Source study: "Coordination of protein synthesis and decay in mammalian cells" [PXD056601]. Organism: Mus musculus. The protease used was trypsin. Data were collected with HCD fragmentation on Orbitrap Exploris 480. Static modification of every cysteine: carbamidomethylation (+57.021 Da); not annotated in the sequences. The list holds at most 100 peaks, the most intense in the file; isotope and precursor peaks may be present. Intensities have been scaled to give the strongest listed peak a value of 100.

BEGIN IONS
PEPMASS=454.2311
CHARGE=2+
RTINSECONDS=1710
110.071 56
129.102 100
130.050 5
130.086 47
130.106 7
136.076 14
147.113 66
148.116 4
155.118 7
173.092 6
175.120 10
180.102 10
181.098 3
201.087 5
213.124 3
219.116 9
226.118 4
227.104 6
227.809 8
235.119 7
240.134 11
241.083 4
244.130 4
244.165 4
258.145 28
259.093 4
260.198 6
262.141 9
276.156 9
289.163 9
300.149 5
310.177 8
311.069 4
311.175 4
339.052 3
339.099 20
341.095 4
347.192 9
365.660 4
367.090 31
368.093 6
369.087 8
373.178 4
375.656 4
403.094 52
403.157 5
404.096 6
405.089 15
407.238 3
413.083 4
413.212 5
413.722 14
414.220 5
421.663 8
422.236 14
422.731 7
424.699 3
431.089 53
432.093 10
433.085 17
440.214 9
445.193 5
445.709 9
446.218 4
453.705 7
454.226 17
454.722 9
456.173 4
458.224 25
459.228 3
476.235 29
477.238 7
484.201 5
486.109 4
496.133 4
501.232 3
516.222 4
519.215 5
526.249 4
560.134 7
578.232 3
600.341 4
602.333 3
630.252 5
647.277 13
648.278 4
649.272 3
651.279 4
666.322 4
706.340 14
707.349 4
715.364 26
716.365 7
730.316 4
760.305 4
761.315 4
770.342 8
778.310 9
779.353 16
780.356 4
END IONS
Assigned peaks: {"147.113": "y1", "260.198": "y2", "407.238": "y3", "779.353": "y6", "244.130": "b2", "373.178": "b3", "501.232": "b4", "129.102": "y1-H2O", "130.086": "y1-NH3", "600.341": "y5-CH4SO", "715.364": "y6-CH4SO", "226.118": "b2-H2O", "227.104": "b2-NH3", "484.201": "b4-NH3", "630.252": "b5-H2O", "422.236": "prec-CH4SO 2+", "445.709": "prec-NH3 2+", "130.106": "y1-H2O isotope", "148.116": "y1 isotope", "716.365": "y6-CH4SO isotope", "780.356": "y6 isotope"}
Peptide call: KDEQM(ox)LK
Estimated confidence: secure, 99%
Monoisotopic mass: 906.4481 Da; Precursor mass error: -0.5 ppm; Backbone bonds with an ion: 6 of 6